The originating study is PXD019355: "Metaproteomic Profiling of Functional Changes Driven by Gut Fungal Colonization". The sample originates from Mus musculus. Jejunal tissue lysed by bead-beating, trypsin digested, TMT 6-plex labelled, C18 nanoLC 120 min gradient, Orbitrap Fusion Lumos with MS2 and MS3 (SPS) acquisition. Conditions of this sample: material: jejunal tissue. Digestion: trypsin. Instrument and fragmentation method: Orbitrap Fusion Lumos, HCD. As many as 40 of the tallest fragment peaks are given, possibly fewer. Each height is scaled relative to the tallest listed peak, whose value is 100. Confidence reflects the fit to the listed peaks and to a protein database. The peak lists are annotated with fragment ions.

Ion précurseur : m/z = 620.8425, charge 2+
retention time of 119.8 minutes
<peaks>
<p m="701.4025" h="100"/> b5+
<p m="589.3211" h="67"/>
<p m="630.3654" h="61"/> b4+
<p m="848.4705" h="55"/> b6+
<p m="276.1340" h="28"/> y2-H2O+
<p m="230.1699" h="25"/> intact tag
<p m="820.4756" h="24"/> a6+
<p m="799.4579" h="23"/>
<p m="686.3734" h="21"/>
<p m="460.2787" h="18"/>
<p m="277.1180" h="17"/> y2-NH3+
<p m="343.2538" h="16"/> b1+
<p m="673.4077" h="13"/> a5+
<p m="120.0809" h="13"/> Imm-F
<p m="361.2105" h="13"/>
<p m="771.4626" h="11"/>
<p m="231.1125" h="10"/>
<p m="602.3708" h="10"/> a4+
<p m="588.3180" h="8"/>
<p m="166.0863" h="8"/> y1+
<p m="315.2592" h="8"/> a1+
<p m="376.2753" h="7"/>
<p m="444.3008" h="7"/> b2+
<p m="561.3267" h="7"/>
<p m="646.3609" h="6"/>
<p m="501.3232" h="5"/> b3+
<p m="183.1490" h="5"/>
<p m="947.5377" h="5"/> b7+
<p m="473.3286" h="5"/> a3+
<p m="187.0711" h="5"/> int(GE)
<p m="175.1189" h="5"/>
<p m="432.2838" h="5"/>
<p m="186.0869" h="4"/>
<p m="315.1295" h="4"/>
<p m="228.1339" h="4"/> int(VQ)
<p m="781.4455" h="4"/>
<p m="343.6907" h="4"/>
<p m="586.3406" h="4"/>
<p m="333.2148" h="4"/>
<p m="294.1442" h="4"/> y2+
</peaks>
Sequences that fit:
1. [TMT6plex]-ITGEAFVQF (almost certain, 99%)
Modified residues: a TMT 6/10/11-plex tag on the N-terminus | Molecular formula: C56[13C]4H90N11[15N]O16 | Calculated mass: 1239.6702 Da | Error: +0.2 ppm | Intensity explained: 64% | Bonds covered: 8 of 8 | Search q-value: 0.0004 | Protein's organism: Mus musculus | Neutral mass: 1239.670 Da | Specificity: one end was not made by the enzyme | Residues the ladder does not order: none